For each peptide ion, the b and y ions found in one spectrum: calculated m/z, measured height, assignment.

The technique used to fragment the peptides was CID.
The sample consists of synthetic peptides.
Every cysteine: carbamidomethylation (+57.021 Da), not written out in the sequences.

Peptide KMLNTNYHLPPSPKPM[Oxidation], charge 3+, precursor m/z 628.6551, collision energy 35
187.117 1 b3^2
196.104 1 y3^2
244.138 1 b4^2
244.631 1 y4^2
260.143 1 b2
263.106 5 y2
288.147 1 y5^2
336.673 8 y6^2
373.227 1 b3
385.199 100 y7^2
391.201 2 y3
433.215 1 b7^2
441.741 2 y8^2
487.270 1 b4
488.254 22 y4
501.745 37 b8^2
510.271 2 y9^2
558.287 55 b9^2
575.286 8 y5
588.317 4 b5
591.802 2 y10^2
606.813 18 b10^2
655.340 1 b11^2
672.339 21 y6
699.348 2 y12^2
702.360 1 b6
747.382 2 b13^2
756.369 4 y13^2
769.391 87 y7
811.430 6 b14^2
812.911 11 y14^2
859.956 9 b15^2
865.424 5 b7
878.431 28 y15^2
882.475 6 y8
1002.483 8 b8
1019.534 1 y9
1115.567 52 b9
1182.598 1 y10
1212.619 1 b10
1296.641 1 y11
1396.704 1 b12
1397.688 1 y12
1493.757 1 b13

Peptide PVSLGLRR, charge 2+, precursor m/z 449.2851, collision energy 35
175.119 73 y1
197.128 48 b2
251.166 3 y4^2
284.160 28 b3
307.708 8 y5^2
331.220 6 y2
351.224 82 y6^2
362.229 7 b7^2
397.245 13 b4
400.759 34 y7^2
444.304 11 y3
454.266 2 b5
501.326 40 y4
567.350 5 b6
614.410 15 y5
701.442 57 y6
723.451 100 b7
800.510 6 y7

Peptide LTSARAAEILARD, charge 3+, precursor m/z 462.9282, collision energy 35
134.045 2 y1
181.095 1 y3^2
215.139 8 b2
237.637 2 y4^2
265.158 1 b5^2
290.146 1 y2
294.179 3 y5^2
302.171 1 b3
336.195 2 b7^2
358.701 1 y6^2
361.183 18 y3
373.208 1 b4
394.219 2 y7^2
400.717 9 b8^2
429.738 2 y8^2
457.259 16 b9^2
474.267 15 y4
507.788 2 y9^2
513.801 12 b10^2
529.309 2 b5
543.307 4 y10^2
549.319 1 b11^2
586.823 100 y11^2
587.351 100 y5
600.346 2 b6
627.370 21 b12^2
637.347 9 y12^2
671.383 2 b7
716.394 2 y6
787.431 1 y7
800.426 5 b8
858.468 1 y8
913.510 3 b9
1026.594 1 b10

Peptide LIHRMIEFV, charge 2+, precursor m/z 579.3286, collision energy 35
227.175 2 b2
265.155 13 y2
326.192 1 b5^2
364.234 4 b3
382.734 4 b6^2
394.197 5 y3
447.255 35 b7^2
466.245 47 y7^2
507.281 19 y4
520.789 100 b8^2
522.787 5 y8^2
638.322 1 y5
651.376 5 b5
764.460 28 b6
794.423 7 y6
893.503 29 b7
931.482 14 y7
1040.571 4 b8
1044.566 1 y8

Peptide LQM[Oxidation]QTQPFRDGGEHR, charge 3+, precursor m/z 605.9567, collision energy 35
175.119 2 y1
221.114 1 y3^2
242.150 12 b2
249.625 1 y4^2
278.135 1 y5^2
312.178 7 y2
335.649 1 y6^2
389.185 4 b3
413.699 8 y7^2
441.220 1 y3
487.234 2 y8^2
498.242 2 y4
517.244 4 b4
535.760 35 y9^2
555.263 6 y5
573.790 20 b9^2
599.789 14 y10^2
618.292 10 b5
631.303 2 b10^2
650.313 13 y11^2
659.814 1 b11^2
670.290 3 y6
688.325 1 b12^2
714.342 22 y12^2
746.350 4 b6
752.846 4 b13^2
787.860 100 y13^2
821.376 4 b14^2
826.391 7 y7
843.403 1 b7
851.889 3 y14^2
973.460 1 y8
990.471 1 b8
1198.571 1 y10
1261.599 1 b10
1504.685 1 b13

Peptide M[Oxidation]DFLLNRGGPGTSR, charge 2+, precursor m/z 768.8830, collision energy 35
262.151 1 y2
263.070 1 b2
316.162 1 y7^2
363.199 1 y3
394.212 1 y8^2
410.138 1 b3
420.220 1 y4
451.234 1 y9^2
482.239 1 b8^2
517.273 2 y5
523.222 1 b4
559.277 1 b10^2
564.318 1 y11^2
574.294 1 y6
631.316 5 y7
636.306 1 b5
637.852 100 y12^2
638.311 100 b12^2
681.827 1 b13^2
695.365 2 y13^2
750.349 7 b6
787.417 1 y8
906.450 2 b7
963.472 1 b8
1014.544 1 y10
1020.493 1 b9
1117.546 1 b10
1127.628 1 y11
1174.567 1 b11
1274.696 1 y12
1275.615 1 b12
1362.647 1 b13
1389.723 1 y13